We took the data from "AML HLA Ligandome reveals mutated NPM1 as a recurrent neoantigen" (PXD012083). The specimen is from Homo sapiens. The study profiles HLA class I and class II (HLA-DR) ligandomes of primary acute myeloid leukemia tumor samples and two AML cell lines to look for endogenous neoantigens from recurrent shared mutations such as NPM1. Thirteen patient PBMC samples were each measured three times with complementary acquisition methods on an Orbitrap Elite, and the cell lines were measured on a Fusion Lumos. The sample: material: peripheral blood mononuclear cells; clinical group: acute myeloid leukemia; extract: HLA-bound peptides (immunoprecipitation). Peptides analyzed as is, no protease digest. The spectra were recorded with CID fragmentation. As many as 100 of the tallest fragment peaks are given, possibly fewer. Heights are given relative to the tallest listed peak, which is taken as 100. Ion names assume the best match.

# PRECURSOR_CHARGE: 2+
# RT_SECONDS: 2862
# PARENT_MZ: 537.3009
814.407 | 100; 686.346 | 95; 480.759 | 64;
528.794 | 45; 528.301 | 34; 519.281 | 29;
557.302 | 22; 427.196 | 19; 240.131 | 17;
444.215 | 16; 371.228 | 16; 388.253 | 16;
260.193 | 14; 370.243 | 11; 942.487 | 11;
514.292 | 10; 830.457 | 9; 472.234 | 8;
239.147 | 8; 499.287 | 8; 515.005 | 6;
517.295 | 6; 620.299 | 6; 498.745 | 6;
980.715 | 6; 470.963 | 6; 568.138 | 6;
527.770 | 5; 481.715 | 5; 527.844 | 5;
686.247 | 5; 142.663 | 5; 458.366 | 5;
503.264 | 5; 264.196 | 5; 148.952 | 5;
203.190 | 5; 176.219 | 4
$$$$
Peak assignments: 260.193 [y2], 370.243 [y3-H2O], 371.228 [y3-NH3], 388.253 [y3], 427.196 [b4-NH3], 444.215 [b4], 499.287 [y4-H2O], 517.295 [y4], 528.301 [precursor-H2O(2+)], 528.794 [precursor-NH3(2+)], 557.302 [b5], 686.346 [b6], 814.407 [b7], 830.457 [y7], 942.487 [b8]
Proposed peptide: SRAELEQKI
Assignment confidence: 0.99
Formula: C45H80N14O16; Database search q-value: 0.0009; Protein's organism: Homo sapiens; Measured neutral mass: 1072.587 Da; Order taken from the database: S1-R2, A3-E4